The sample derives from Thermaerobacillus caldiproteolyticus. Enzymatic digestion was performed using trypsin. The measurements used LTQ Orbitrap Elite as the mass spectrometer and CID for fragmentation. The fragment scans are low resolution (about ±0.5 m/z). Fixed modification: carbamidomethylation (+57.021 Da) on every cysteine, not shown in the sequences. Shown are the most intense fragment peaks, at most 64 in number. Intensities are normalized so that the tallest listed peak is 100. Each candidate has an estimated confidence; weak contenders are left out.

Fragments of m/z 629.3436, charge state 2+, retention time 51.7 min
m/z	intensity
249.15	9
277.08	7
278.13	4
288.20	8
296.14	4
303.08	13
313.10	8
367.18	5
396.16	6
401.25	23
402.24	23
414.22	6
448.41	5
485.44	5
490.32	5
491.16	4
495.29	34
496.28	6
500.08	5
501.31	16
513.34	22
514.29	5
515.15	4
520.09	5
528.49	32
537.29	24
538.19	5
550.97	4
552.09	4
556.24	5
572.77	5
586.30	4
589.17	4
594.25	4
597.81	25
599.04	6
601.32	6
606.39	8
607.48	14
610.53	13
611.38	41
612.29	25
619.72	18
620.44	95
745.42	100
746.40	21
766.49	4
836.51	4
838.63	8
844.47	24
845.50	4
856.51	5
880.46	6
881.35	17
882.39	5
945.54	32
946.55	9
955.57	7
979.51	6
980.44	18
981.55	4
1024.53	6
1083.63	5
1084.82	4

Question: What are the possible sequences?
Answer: LAQTVDEVVQR (secure)

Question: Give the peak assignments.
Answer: 745.42 y6, 620.44 precursor-H2O^2, 611.38 b6-NH3, 495.29 b5-H2O, 945.54 y8, 528.49 y9-H2O^2, 537.29 y9^2, 844.47 y7, 402.24 y3, 513.34 b5, 746.40 y6 iso1, 501.31 y4, 303.08 y2, 946.55 y8 iso1, 313.10 b3, 955.57 b9, 414.22 b4, 396.16 b4-H2O, 1083.63 b10, 514.29 b5 iso1, 856.51 b8, 572.77 y10^2, 845.50 y7 iso1, 296.14 b3-NH3, 1084.82 b10 iso1

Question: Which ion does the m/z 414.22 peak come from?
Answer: The peak at m/z 414.22 is b4: the first 4 residues (LAQT), charge 1+.